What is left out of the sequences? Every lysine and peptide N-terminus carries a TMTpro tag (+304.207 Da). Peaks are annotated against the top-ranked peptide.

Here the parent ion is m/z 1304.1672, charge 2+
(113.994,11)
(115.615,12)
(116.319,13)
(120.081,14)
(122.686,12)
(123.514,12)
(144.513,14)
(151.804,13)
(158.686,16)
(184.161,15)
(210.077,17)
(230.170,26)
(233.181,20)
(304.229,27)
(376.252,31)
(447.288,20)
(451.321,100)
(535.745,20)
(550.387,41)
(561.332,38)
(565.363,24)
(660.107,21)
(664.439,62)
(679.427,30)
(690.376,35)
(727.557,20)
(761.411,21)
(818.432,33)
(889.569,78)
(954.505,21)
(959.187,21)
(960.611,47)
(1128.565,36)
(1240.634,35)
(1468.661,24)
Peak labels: 451.321 (y1 +K), 550.387 (y2 +V), 679.427 (y3 +E), 889.569 (y5 +PI), 960.611 (y6 +A), 376.252 (b1 +A), 447.288 (b2 +A), 561.332 (b3 +N), 690.376 (b4 +E), 761.411 (b5 +A), 818.432 (b6 +G), 1128.565 (b8 +YF), 120.081 (immonium F)
Call: AANEAGYFNEEM(ox)APIEVK
Chance of being right: 99%
Also possible: none found
PTMs: oxidation on M12 | Monoisotopic mass: 2606.3183 Da | Precursor mass error: +0.6 ppm | Share of listed intensity explained: 53% | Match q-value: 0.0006 | Source protein: 3-ketoacyl-CoA thiolase, mitochondrial (Acaa2, Q8BWT1) | Location: 192-209 | Measured neutral mass: 2606.320 Da

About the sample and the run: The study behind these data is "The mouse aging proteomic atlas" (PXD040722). Sampled organism(s): Mus musculus. Proteomic atlas of aging across eight mouse tissues (aorta, brain, heart, kidney, liver, lung, gastrocnemius muscle, abdominal skin) from male mice aged 6, 15, 24 and 30 months, with 4 biological replicates per age. Whole-tissue lysates and, for five tissues, a low-soluble protein-enriched fraction were analysed with TMT16plex labelling, so each multiplexed run combines all ages. Sample conditions: strain: C57BL/6J; genotype: wild type; mixed in run: ages 6, 15, 24 and 30 months. Cleaved with trypsin. Recorded on Orbitrap Fusion Lumos.